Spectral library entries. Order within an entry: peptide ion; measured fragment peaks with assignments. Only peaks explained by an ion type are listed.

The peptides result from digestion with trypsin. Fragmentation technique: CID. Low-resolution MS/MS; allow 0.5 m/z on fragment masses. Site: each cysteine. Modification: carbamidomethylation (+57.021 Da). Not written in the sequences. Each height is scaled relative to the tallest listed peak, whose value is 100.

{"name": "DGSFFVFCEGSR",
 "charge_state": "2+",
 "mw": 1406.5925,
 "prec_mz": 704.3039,
 "mz": [608.2,635.3,653.4,695.1,755.3,756.4,854.3,855.4,1001.5],
 "y": [33,27,59,100,87,24,44,20,26],
 "assignment": ["y5","b6-18","b6","precursor-18(2+)","y6","y6+i","y7","y7+i","y8"]}
Probability: 99%